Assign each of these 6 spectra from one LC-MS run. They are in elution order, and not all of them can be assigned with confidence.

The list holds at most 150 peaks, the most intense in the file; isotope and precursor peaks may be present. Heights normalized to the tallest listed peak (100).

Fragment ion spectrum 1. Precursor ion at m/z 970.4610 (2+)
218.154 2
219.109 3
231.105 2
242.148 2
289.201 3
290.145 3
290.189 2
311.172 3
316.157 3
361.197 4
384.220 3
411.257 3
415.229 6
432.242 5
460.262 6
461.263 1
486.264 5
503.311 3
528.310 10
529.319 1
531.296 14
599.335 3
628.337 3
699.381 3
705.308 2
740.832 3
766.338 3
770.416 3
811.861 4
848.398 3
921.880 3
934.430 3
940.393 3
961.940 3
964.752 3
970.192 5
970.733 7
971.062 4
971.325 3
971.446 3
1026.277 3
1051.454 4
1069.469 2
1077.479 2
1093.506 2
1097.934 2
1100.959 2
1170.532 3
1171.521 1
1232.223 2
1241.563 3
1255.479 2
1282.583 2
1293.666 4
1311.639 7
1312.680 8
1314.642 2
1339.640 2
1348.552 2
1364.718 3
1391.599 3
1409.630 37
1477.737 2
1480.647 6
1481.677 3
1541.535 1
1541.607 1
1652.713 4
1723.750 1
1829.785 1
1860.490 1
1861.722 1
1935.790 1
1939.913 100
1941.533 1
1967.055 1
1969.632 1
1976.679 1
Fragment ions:
b2	219.109
AVA internal	242.148
a3	290.189
AAAP internal	311.172
b5	460.262
b5 iso1	461.263
y6	528.310
b6	531.296
y7	599.335
b7	628.337
b8	699.381
y15++	705.308
y16++	740.832
y8	766.338
b9	770.416
y18++	811.861
y10	940.393
parent-NH3++	961.940
y11-H2O	1051.454
y11	1069.469
y13	1241.563
y15-H3PO4	1311.639
b15-H3PO4	1314.642
y15-H2O	1391.599
y15	1409.630
y16	1480.647
parent	1939.913
Possible sequences:
  FAVAAAPAATESSS[Phospho]APAAAAK (medium)
  FAVAAAPAATESS[Phospho]SAPAAAAK (very low)
  FAVAAAPAATES[Phospho]SSAPAAAAK (very low)

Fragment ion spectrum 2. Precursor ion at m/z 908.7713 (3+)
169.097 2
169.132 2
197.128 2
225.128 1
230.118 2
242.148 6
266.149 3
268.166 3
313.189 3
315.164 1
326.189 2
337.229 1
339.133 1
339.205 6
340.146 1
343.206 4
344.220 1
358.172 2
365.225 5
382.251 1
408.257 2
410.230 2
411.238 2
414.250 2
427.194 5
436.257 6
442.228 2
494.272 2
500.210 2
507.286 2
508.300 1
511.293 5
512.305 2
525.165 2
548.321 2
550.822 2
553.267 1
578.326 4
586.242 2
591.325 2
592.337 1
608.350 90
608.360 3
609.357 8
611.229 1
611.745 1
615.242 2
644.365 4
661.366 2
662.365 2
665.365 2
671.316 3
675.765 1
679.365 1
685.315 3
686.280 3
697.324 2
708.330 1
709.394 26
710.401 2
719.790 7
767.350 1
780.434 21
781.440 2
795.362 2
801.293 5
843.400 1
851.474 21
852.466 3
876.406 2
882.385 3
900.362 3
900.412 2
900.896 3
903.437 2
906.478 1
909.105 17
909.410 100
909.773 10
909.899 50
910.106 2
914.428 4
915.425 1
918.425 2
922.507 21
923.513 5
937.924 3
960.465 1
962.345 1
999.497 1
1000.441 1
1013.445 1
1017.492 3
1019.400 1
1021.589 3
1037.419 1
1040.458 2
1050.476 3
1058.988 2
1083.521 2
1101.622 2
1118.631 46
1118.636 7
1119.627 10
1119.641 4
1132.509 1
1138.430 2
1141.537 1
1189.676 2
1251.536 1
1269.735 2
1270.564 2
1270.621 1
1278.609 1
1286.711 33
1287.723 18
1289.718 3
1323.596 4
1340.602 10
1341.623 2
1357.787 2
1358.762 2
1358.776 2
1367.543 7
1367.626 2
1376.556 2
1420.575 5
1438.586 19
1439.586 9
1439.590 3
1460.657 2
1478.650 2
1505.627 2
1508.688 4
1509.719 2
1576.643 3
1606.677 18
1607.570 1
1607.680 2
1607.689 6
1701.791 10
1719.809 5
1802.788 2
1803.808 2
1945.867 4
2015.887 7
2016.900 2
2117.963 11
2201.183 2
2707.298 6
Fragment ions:
AP internal	169.097
PV-CO internal	169.132
PV internal	197.128
b3	230.118
VAA internal	242.148
PAP internal	266.149
APV internal	268.166
VAAA internal	313.189
AAAT internal	315.164
y3	343.206
b5	358.172
y4	414.250
b6-H3PO4	427.194
PAPVA internal	436.257
y5-NH3	494.272
y5	511.293
b6	525.165
y12-H2O++	550.822
y6-NH3	591.325
y6	608.350
y6 iso1	609.357
b9-H3PO4	708.330
y7	709.394
y7 iso1	710.401
y8	780.434
y8 iso1	781.440
b10-H3PO4	795.362
y9	851.474
b11-H3PO4	882.385
y10	922.507
y10 iso1	923.513
b11-H2O	962.345
b12-H2O	1019.400
y11	1021.589
b13-H3PO4	1040.458
y12-NH3	1101.622
y12	1118.631
y12 iso1	1119.627
y12 iso1	1119.641
b13	1138.430
y13	1189.676
y14	1286.711
y14 iso1	1287.723
b16-H3PO4	1340.602
b15	1367.543
b16-H2O	1420.575
b16	1438.586
b16 iso1	1439.586
b16 iso1	1439.590
b18-H3PO4	1508.688
b18	1606.677
b18 iso1	1607.680
b18 iso1	1607.689
b20	1802.788
b23	2015.887
b23 iso1	2016.900
Possible sequences:
  TGAGAS[Phospho]PPSSSGTTQAPAPVAAATPPAPAR (fairly high)
Bonds covered: 17 of 29

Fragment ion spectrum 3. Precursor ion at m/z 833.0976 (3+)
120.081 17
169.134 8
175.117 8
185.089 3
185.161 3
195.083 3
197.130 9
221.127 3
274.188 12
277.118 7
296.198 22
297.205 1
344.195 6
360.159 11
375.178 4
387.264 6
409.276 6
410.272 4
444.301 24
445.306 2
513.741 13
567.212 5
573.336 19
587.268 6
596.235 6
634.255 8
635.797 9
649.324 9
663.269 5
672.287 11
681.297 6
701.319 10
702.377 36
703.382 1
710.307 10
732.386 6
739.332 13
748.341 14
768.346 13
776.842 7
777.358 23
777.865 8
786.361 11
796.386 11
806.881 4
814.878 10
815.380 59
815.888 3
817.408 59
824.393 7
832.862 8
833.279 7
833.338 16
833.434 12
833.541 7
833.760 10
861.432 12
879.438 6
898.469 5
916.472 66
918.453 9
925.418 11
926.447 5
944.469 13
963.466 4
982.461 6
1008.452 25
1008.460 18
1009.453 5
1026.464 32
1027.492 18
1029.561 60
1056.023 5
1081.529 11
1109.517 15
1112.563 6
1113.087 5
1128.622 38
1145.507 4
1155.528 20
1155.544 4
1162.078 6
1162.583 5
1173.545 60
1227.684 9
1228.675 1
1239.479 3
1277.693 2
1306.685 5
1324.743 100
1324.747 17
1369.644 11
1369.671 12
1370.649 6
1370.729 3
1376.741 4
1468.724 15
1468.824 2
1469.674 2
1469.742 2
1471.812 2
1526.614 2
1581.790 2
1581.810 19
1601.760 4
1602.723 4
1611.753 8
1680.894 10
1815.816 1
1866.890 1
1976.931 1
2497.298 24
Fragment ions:
imm(F)	120.081
PV-CO internal	169.134
y1	175.117
PV internal	197.130
y2	274.188
FE internal	277.118
PVV internal	296.198
PVV internal iso1	297.205
FPV internal	344.195
y3	387.264
y4	444.301
y4 iso1	445.306
b8++	513.741
y5	573.336
b9++	587.268
b10++	635.797
b5	649.324
y6	702.377
y6 iso1	703.382
b6-CH4SO	732.386
b6	796.386
y7	817.408
b15++	898.469
y8	916.472
b7	925.418
b8-H2O	1008.460
b8	1026.464
b17++	1027.492
y9	1029.561
b18++	1056.023
b19++	1112.563
y10	1128.622
b9-H2O	1155.528
b20++	1162.078
b20++ iso1	1162.583
b9	1173.545
y11	1227.684
y12	1324.747
b11	1369.671
b12	1468.724
y13	1471.812
b13	1581.810
b14	1680.894
Possible sequences:
  RM[Oxidation]PTFFETFPVVLVDEEGIVR (high)
Bonds covered: 16 of 20 | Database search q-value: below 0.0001

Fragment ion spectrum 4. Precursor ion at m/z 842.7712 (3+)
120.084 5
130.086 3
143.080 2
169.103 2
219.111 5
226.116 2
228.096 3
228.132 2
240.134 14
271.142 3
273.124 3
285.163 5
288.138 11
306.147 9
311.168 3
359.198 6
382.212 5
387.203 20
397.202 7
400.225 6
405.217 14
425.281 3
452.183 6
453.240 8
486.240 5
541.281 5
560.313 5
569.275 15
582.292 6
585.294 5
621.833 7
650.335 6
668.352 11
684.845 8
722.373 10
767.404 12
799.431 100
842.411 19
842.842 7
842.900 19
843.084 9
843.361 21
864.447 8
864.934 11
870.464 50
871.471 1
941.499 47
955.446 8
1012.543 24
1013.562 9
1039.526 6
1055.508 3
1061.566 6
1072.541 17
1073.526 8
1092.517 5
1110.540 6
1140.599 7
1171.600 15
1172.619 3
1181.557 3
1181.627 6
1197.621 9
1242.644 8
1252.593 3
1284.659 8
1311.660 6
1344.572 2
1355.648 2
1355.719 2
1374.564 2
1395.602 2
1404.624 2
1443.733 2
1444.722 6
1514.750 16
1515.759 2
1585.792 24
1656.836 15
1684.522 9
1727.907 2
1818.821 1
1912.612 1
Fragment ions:
imm(F)	120.084
y1-NH3	130.086
AA internal	143.080
b2	219.111
AAP internal	240.134
GGGV internal	271.142
b3-H2O	288.138
b3	306.147
b4-H2O	387.203
y9++	400.225
b4	405.217
y6	560.313
y9	799.431
y10	870.464
y10 iso1	871.471
y11	941.499
b12-H2O	955.446
y12	1012.543
y27++	1061.566
b13	1072.541
y14	1140.599
b14	1171.600
y15	1197.621
b15	1242.644
y16	1284.659
b16-H2O	1311.660
b18	1443.733
b19	1514.750
b19 iso1	1515.759
b20	1585.792
b21	1656.836
Possible sequences:
  FASVPSGGGGGVVVASGGAAAAPAAAAAEAK (fairly high)
Bonds covered: 14 of 30 | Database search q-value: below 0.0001

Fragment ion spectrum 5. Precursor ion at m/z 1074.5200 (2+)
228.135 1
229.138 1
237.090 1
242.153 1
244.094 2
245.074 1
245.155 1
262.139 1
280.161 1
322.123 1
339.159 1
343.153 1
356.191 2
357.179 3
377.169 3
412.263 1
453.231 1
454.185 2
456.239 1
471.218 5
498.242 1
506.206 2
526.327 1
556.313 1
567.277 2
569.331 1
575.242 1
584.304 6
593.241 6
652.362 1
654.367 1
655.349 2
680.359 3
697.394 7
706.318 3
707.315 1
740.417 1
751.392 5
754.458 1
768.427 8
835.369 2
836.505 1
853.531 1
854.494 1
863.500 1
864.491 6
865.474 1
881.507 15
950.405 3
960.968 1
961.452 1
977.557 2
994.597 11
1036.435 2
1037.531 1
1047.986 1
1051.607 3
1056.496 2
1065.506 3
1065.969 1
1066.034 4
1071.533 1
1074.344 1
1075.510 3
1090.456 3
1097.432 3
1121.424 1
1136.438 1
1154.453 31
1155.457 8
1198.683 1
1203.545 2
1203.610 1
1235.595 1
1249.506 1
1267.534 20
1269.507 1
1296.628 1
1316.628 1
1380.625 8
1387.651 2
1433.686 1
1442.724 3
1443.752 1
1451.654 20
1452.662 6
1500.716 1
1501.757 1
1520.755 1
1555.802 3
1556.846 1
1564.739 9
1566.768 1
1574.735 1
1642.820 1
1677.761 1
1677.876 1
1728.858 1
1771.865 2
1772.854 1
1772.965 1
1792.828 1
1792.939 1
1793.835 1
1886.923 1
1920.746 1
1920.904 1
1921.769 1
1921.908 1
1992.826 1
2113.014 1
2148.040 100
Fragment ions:
b2	228.135
QD internal	244.094
y2	262.139
b3	356.191
LQD internal	357.179
y3	377.169
b4-NH3	454.185
b4	471.218
y4	506.206
b5-NH3	567.277
b5	584.304
y5	593.241
b6-NH3	680.359
b6	697.394
y6	706.318
y6 iso1	707.315
b7-NH3	751.392
b7	768.427
y7	835.369
b8-H2O	863.500
b8-NH3	864.491
b8	881.507
y8	950.405
y17++	960.968
b9-NH3	977.557
b9	994.597
b10	1051.607
parent-H2O++	1065.506
y10-CH4SO	1090.456
y9	1097.432
y10-H2O	1136.438
y10	1154.453
y10 iso1	1155.457
y11-CH4SO	1203.545
y11-H2O	1249.506
y11	1267.534
b12-NH3	1296.628
y12-CH4SO	1316.628
y12	1380.625
y13-CH4SO	1387.651
b13	1442.724
y13	1451.654
y13 iso1	1452.662
b14	1555.802
y14	1564.739
b15	1642.820
y16-CH4SO	1728.858
b16	1771.865
b16 iso1	1772.854
y16	1792.828
y16 iso1	1793.835
b17	1886.923
y17	1920.904
y17 iso1	1921.908
parent	2148.040
Possible sequences:
  NLQDIIAILGM[Oxidation]DELSEDDK (high)
Bonds covered: 16 of 18 | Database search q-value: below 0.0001

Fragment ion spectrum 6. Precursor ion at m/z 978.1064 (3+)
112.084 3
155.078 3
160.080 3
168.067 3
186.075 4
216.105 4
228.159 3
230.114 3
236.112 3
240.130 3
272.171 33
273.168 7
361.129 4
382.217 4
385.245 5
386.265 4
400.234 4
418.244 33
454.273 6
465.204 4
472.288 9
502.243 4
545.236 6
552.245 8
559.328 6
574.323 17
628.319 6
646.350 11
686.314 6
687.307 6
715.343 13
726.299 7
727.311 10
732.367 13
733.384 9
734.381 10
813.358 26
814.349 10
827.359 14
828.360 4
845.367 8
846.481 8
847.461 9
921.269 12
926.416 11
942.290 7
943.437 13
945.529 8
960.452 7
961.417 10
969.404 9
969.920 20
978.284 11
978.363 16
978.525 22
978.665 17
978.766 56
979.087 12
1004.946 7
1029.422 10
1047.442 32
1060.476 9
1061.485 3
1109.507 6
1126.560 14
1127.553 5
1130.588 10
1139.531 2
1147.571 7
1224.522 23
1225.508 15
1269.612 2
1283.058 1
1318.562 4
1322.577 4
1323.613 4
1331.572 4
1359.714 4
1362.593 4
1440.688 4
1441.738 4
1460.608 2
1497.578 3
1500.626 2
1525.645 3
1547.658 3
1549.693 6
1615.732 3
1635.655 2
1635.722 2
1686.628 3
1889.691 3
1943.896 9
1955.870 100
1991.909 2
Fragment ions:
ASA internal	230.114
y2	272.171
y4-H2O	454.273
y4	472.288
y5	559.328
y6	646.350
y7	733.384
b10	827.359
b10 iso1	828.360
y8	846.481
y19++	943.437
y9	945.529
b12-H2O	1029.422
b12	1047.442
b15	1318.562
b18	1547.658
Possible sequences:
  VGAGDGPSGEGYPSSASASAS[Phospho]DVLSSSSLPR (low)
  VGAGDGPSGEGYPSSASAS[Phospho]ASDVLSSSSLPR (very low)
  VGAGDGPSGEGYPSSAS[Phospho]ASASDVLSSSSLPR (very low)

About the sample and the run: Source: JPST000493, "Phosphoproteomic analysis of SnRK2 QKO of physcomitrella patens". Recorded for this sample: organism: Physcomitrella patens. Protease: trypsin. Acquisition instrument: TripleTOF 5600.